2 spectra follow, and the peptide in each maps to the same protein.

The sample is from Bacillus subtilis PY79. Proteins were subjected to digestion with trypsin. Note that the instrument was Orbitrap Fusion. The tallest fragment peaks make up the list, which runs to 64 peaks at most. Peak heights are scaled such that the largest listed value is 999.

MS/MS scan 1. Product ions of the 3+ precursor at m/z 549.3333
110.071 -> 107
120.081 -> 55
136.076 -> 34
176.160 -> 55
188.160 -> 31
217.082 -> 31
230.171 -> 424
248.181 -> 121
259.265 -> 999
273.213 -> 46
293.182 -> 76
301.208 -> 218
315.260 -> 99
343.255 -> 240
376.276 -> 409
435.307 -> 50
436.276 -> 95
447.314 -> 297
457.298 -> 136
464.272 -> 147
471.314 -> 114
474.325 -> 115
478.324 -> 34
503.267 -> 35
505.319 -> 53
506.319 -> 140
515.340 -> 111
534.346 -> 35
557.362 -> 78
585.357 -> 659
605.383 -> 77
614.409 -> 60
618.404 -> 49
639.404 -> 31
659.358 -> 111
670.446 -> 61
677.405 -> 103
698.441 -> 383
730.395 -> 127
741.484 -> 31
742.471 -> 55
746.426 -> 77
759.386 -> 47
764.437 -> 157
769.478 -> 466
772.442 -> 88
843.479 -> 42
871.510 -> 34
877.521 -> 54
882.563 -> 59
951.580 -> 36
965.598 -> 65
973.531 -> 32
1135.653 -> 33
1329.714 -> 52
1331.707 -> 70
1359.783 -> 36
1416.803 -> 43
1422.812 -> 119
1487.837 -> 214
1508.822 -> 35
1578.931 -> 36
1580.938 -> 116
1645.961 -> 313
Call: (+229.16)-INQLALSETAK(+229.16) [99%]
Assigned peaks: 376.276 y1 | 447.314 y2 | 677.405 y4 | 764.437 y5 | 877.521 y6 | 343.255 b1 | 457.298 b2 | 585.357 b3 | 698.441 b4 | 769.478 b5 | 882.563 b6 | 746.426 y5-H2O | 951.580 b7-H2O | 315.260 a1 | 557.362 a3 | 670.446 a4 | 741.484 a5 | 230.171 tag ion

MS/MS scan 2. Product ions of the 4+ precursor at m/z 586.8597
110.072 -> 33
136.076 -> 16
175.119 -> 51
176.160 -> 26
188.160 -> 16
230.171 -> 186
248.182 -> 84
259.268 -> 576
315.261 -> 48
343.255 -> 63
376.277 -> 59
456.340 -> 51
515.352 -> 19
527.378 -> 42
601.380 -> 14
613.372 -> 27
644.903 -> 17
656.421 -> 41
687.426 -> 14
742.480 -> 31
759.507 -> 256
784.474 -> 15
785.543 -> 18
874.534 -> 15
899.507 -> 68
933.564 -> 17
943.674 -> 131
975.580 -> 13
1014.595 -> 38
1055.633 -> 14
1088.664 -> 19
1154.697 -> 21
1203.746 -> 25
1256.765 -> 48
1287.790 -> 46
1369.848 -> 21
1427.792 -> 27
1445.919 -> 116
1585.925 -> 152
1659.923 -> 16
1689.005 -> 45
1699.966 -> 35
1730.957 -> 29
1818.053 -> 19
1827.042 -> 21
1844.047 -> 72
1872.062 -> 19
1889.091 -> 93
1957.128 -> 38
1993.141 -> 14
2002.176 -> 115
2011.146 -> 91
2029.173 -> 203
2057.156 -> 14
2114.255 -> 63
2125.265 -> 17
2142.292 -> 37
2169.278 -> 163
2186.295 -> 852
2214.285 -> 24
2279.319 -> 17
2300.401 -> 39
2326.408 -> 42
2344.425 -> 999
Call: (+229.16)-LIAEQDK(+229.16)LTDNLK(+229.16)R [99%]
Assigned peaks: 175.119 y1 | 759.507 y4 | 874.534 y5 | 975.580 y6 | 1088.664 y7 | 1445.919 y8 | 1689.005 y10 | 1818.053 y11 | 1889.091 y12 | 2002.176 y13 | 343.255 b1 | 456.340 b2 | 527.378 b3 | 656.421 b4 | 784.474 b5 | 899.507 b6 | 1256.765 b7 | 1369.848 b8 | 1585.925 b10 | 1699.966 b11 | 515.352 y2-NH3 | 742.480 y4-NH3 | 1872.062 y12-NH3 | 315.261 a1 | 2344.425 prec | 687.426 internal-DK(+229.16)LT | 230.171 tag ion

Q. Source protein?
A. Uncharacterized protein YdcI (ydcI, O31489).

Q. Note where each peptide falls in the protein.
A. LIAEQDKLTDNLKR (77-90), INQLALSETAK (594-604).

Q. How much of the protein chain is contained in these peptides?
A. Residues covered: 25; residues in the protein: 719; coverage: 3%.